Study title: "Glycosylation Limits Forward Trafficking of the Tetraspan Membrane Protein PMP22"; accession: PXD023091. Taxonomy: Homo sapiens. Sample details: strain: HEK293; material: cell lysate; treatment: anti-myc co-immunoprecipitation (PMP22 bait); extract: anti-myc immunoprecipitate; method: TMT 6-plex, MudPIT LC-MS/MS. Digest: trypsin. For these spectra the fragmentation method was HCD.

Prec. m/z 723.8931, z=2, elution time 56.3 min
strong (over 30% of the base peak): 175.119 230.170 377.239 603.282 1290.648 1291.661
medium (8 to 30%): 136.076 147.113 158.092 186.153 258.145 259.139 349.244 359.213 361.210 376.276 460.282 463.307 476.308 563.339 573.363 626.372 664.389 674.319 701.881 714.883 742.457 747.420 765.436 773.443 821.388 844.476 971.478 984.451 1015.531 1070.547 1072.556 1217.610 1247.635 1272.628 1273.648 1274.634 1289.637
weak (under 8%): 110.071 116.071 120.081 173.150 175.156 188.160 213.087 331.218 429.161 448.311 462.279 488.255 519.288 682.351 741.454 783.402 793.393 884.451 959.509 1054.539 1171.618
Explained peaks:
y1 +R	175.119
y5	519.288
y6 +Y	682.351
y7 +T	783.402
y8 +T	884.451
y9 +S	971.478
y10 +V	1070.547
b1 +(tmt)-F	377.239
b2 +V	476.308
b3 +S	563.339
b4 +T	664.389
b5 +T	765.436
b7 +YS	1015.531
b8 +G	1072.556
b9 +V	1171.618
y1-NH3	158.092
y2-NH3	259.139
b5-H2O	747.420
b8-H2O	1054.539
a1	349.244
a2	448.311
precursor-H2O^2+	714.883
GVT internal	258.145
imm. F	120.081
imm. Y	136.076
cleaved tag	230.170
Assignment: (tmt)-FVSTTYSGVTR (prob. 99%)
PTMs: a TMT 6/10/11-plex tag on the N-terminus
Molecular formula: C62[13C]4H104N15[15N]O20
Matched intensity: 47%
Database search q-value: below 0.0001
Protein's organism: Homo sapiens
Measured neutral mass: 1445.772 Da